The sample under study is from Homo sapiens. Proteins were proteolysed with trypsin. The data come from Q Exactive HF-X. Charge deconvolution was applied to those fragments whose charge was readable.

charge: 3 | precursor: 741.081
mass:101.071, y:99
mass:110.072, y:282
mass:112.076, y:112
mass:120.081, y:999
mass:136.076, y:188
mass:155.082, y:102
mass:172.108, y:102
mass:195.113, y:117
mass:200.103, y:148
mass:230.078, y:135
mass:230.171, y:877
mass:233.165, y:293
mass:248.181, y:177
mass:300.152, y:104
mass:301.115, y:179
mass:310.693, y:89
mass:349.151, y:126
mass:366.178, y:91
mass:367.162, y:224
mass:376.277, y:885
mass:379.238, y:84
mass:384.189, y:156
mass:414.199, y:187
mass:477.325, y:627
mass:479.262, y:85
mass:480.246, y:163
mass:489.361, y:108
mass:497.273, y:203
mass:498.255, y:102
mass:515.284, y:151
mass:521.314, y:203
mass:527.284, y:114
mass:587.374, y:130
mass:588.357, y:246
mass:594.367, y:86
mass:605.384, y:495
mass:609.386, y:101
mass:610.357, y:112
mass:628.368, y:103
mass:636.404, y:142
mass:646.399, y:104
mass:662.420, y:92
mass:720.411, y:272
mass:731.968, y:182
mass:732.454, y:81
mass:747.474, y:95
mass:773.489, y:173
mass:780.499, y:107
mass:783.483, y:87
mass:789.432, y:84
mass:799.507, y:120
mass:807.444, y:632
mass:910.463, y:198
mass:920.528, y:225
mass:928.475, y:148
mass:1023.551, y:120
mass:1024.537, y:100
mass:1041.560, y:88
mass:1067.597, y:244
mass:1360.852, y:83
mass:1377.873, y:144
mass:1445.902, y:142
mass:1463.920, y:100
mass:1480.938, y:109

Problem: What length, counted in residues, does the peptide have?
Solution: 18 amino acid residues.

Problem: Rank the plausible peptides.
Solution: QATTIIADNIIFLSDQTK(+229.16)
Posterior probability: 99%

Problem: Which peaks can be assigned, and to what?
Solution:
| m/z | ion |
|---|---|
| 120.081 | imm(F) |
| 376.277 | y1 |
| 230.171 | cleaved tag |
| 807.444 | y5 |
| 477.325 | y2 |
| 605.384 | y3 |
| 720.411 | y4 |
| 588.357 | y3-NH3 |
| 1067.597 | y7 |
| 920.528 | y6 |
| 497.273 | b5-H2O |
| 910.463 | b9-H2O |
| 414.199 | internal-IADN |
| 301.115 | internal-ADN |
| 384.189 | b4-H2O |
| 515.284 | b5 |
| 200.103 | b2 |
| 928.475 | b9 |
| 230.078 | internal-DN |
| 587.374 | y3-H2O |
| 1023.551 | b10-H2O |
| 610.357 | b6-H2O |
| 628.368 | b6 |
| 498.255 | b5-NH3 |
| 172.108 | a2 |
| 1024.537 | b10-NH3 |
| 101.071 | a1 |
| 1041.560 | b10 |
| 789.432 | y5-H2O |

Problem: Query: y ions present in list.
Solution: y1, y2, y3, y4, y5, y6 and y7.

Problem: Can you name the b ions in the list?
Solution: b2, b5, b6, b9 and b10.

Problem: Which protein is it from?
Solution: Single-stranded DNA-binding protein, mitochondrial (SSBP1, Q04837), residues 128 to 145.

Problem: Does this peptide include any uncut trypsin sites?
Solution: No missed cleavages.